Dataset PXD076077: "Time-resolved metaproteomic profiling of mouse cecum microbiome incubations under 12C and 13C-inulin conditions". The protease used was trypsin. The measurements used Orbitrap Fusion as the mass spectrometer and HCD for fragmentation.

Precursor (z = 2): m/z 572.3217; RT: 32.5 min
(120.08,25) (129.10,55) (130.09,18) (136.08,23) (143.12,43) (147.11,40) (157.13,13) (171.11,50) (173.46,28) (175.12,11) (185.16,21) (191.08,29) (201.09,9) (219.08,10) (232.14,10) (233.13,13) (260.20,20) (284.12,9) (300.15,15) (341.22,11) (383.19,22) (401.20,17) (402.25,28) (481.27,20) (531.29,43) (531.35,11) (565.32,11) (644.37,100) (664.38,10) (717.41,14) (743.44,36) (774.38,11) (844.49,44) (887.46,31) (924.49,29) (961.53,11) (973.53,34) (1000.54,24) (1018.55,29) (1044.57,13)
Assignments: y1 +R at 175.12 | y2 +G at 232.14 | y4 +AV at 402.25 | y5 +E at 531.29 | y6 +I at 644.37 | y7 +V at 743.44 | y8 +T at 844.49 | y9 +E at 973.53 | y10 +A at 1044.57 | b2 +VA at 171.11 | b3 +E at 300.15 | b4 +T at 401.20 | b4-H2O at 383.19 | a2 at 143.12 | internal AE at 201.09
Top candidate: VAETVIEAVGR
ID confidence: very strong
Mods: none
Elemental formula: C49H86N14O17
Mass error: -0.6 ppm
Explained intensity: 48%
Measured neutral mass: 1142.629 Da
Order not shown by the fragments: A8-V9